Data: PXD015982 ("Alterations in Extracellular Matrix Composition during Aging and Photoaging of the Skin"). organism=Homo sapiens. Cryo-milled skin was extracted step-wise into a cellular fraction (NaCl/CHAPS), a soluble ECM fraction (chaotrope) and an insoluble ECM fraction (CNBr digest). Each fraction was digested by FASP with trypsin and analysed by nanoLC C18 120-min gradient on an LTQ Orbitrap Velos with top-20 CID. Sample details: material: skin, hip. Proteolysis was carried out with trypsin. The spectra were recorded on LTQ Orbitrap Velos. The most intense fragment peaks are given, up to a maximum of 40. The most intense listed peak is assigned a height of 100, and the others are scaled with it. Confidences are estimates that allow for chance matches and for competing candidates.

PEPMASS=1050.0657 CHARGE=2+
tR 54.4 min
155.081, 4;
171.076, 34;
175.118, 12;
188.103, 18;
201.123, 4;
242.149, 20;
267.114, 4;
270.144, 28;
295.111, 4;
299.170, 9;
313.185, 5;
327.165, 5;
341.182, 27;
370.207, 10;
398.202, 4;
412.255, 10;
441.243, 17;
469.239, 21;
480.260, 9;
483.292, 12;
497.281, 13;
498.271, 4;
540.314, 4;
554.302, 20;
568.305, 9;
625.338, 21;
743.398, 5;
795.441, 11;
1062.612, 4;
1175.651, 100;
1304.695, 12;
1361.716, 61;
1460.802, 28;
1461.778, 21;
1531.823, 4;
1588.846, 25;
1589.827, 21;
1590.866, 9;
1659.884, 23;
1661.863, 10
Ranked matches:
1. GLP[Oxidation]GVAGAVGEP[Oxidation]GPLGIAGPPGAR - moderate, 70%
2. something else - very low, 30%
Neutral mass: 2098.117 Da
Fragment assignments:
155.081, 4 = int GP;
171.076, 34 = int P[Oxidation]G;
175.118, 12 = y1;
188.103, 18 = none;
201.123, 4 = none;
242.149, 20 = int GIA;
267.114, 4 = none;
270.144, 28 = int P[Oxidation]GV;
295.111, 4 = none;
299.170, 9 = int VAGA;
313.185, 5 = a4;
327.165, 5 = none;
341.182, 27 = b4;
370.207, 10 = none;
398.202, 4 = int P[Oxidation]GVAG;
412.255, 10 = none;
441.243, 17 = none;
469.239, 21 = int P[Oxidation]GVAGA;
480.260, 9 = y5-NH3;
483.292, 12 = none;
497.281, 13 = y5;
498.271, 4 = none;
540.314, 4 = a7;
554.302, 20 = y6;
568.305, 9 = b7;
625.338, 21 = y7;
743.398, 5 = none;
795.441, 11 = b10;
1062.612, 4 = y12;
1175.651, 100 = y13;
1304.695, 12 = b15;
1361.716, 61 = b16;
1460.802, 28 = y16;
1461.778, 21 = none;
1531.823, 4 = y17;
1588.846, 25 = y18;
1589.827, 21 = none;
1590.866, 9 = none;
1659.884, 23 = y19;
1661.863, 10 = none